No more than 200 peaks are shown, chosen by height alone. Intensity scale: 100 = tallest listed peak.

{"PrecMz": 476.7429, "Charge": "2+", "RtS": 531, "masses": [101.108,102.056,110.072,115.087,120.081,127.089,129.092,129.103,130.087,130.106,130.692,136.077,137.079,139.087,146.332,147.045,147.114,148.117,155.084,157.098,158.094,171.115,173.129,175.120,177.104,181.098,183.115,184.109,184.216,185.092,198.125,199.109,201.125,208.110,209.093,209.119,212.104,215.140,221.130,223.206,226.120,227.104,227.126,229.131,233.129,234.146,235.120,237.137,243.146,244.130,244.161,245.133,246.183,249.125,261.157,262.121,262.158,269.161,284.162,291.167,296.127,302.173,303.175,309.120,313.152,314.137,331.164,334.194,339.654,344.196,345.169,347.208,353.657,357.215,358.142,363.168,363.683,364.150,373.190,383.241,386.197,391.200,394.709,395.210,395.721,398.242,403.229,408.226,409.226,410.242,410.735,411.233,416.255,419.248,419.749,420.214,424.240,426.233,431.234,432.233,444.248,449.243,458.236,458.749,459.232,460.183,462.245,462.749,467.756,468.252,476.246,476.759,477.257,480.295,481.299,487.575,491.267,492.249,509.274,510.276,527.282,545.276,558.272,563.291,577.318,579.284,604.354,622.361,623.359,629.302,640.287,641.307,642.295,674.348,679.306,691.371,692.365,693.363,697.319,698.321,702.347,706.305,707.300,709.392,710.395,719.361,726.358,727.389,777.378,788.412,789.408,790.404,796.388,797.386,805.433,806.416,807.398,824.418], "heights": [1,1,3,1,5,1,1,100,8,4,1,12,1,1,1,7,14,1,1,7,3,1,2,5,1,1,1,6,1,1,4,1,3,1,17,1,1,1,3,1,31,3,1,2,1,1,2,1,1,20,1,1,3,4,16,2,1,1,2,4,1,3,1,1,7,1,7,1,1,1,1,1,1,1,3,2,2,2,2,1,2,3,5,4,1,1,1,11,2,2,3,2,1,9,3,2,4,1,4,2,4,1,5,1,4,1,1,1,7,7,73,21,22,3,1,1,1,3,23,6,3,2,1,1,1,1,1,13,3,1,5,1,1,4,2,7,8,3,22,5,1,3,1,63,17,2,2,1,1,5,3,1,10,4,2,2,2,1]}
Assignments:
| m/z | ion |
|---|---|
| 101.108 | Imm-K |
| 102.056 | Imm-E |
| 129.103 | a2 |
| 130.087 | y1-NH3 |
| 130.106 | a2 13C |
| 136.077 | Imm-Y |
| 137.079 | Imm-Y 13C |
| 139.087 | b2-H2O |
| 147.114 | y1 |
| 148.117 | y1 13C |
| 157.098 | b2 |
| 234.146 | y2 |
| 291.167 | y3 |
| 420.214 | y4 |
| 679.306 | y7-H2O |
| 697.319 | y7 |
| 698.321 | y7 13C |
| 796.388 | y8 |
| 797.386 | y8 13C |
Peptide: GVVGGYEGSK, very high
Modifications: none
Chemical formula: C41H65N11O15
Monoisotopic mass: 951.4662 Da
Error: +5.3 ppm
Share of listed intensity explained: 25%
Bond coverage: 6 of 9
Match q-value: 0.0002
From protein: 4TM region of DNA translocase FtsK/SpoIIIE (DEACI_0382, A0A8S0XZI9)
Position in protein: 761-770
Species: Acididesulfobacillus acetoxydans
Neutral mass: 951.471 Da
Likely also present: DKSITFNK, charge 2, m/z 476.76; its peaks: b2 244.130, y2 261.157, b3 331.164, y3 408.226, b4 444.248, y4 509.274, y5 622.361, b6 692.365, y6 709.392

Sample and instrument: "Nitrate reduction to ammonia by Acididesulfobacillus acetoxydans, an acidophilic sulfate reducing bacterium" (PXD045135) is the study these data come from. Source species: Acididesulfobacillus acetoxydans. Recorded for this sample: strain: DSM 29876; material: cells; medium: anoxic basal medium with glycerol and yeast extract; time: mid-exponential phase; treatment: nitrate as electron acceptor (20 mM nitrate). enzyme=trypsin. Spectra were acquired by HCD fragmentation; the instrument was Orbitrap Exploris 480.